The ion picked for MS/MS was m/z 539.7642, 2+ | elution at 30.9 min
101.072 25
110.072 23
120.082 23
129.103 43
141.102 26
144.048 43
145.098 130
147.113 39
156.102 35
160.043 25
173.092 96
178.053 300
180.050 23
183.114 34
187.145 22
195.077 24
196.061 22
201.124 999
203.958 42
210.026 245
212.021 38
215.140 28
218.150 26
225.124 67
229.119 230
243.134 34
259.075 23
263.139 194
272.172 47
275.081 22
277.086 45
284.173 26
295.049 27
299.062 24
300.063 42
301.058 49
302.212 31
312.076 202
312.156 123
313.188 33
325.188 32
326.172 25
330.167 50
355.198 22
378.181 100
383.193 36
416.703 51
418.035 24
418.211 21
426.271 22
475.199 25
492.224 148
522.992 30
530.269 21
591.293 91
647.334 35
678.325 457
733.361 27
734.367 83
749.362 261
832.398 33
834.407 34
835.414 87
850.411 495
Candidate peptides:
1. DITASVNC[+57.0215]AK - near certain, 99%
Modifications: carbamidomethylation on C8 | Elemental formula: C43H75N13O17S | Theoretical neutral mass: 1077.5125 Da | Precursor error: +1.3 ppm | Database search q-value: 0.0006 | Protein: Lysozyme C (LYZ, P00698) | Residues: 105-114 | Specificity: one end was not made by the enzyme
Assignments:
101.072 25 unassigned
110.072 23 unassigned
120.082 23 unassigned
129.103 43 y1-H2O
141.102 26 unassigned
144.048 43 unassigned
145.098 130 internal-TA-CO
147.113 39 y1
156.102 35 unassigned
160.043 25 unassigned
173.092 96 internal-TA
178.053 300 unassigned
180.050 23 unassigned
183.114 34 unassigned
187.145 22 internal-IT-CO
195.077 24 unassigned
196.061 22 unassigned
201.124 999 a2
203.958 42 unassigned
210.026 245 unassigned
212.021 38 unassigned
215.140 28 internal-IT
218.150 26 y2
225.124 67 unassigned
229.119 230 b2
243.134 34 unassigned
259.075 23 unassigned
263.139 194 unassigned
272.172 47 unassigned
275.081 22 internal-NC[+57.0215]
277.086 45 unassigned
284.173 26 unassigned
295.049 27 unassigned
299.062 24 unassigned
300.063 42 unassigned
301.058 49 unassigned
302.212 31 unassigned
312.076 202 unassigned
312.156 123 b3-H2O
313.188 33 unassigned
325.188 32 unassigned
326.172 25 unassigned
330.167 50 b3
355.198 22 unassigned
378.181 100 y3
383.193 36 b4-H2O
416.703 51 y8-H2O++
418.035 24 unassigned
418.211 21 unassigned
426.271 22 unassigned
475.199 25 y4-NH3
492.224 148 y4
522.992 30 unassigned
530.269 21 unassigned
591.293 91 y5
647.334 35 unassigned
678.325 457 y6
733.361 27 unassigned
734.367 83 unassigned
749.362 261 y7
832.398 33 y8-H2O
834.407 34 unassigned
835.414 87 unassigned
850.411 495 y8

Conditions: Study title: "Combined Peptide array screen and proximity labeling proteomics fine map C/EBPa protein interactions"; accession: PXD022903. Species sampled: Homo sapiens. Sample details: strain: NB4; material: cells; extract: neutravidin pulldown of biotinylated proteins; method: BioID, label-free DDA, Q Exactive HF-X. The proteins had been digested by trypsin. Fragmentation was done with HCD.